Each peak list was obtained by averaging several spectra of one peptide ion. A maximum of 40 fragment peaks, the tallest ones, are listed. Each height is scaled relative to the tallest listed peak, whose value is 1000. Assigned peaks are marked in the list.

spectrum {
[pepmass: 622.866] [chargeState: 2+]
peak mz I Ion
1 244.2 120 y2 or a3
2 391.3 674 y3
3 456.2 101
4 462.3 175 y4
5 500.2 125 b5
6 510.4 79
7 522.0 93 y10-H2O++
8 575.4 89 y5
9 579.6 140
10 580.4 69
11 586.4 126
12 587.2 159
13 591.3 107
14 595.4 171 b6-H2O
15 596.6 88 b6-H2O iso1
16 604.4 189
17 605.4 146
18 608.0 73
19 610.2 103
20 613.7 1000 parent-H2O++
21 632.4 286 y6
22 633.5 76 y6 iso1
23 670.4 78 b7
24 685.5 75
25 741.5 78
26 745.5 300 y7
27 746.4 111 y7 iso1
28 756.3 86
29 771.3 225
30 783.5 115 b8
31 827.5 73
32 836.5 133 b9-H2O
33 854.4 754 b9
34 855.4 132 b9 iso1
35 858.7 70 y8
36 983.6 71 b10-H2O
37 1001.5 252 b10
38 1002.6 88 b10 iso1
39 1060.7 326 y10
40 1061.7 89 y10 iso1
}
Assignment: IASDLLGIAFPK
Confidence: very high, 99%
Other contenders: none
Modifications: none
Molecular formula: C59H97N13O16
Share of listed intensity explained: 75%
Cleavages seen: 8 of 11
Protein: Protein transport protein sec23-2 (sec232, O94672)
Position in protein: 270-281
Order taken from the database: I1-A2, S3-D4, P11-K12

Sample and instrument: In terms of species, the sample is from Schizosaccharomyces pombe. Which fragmentation method? CID. Fragment masses are of low resolution, good to about 0.5 m/z.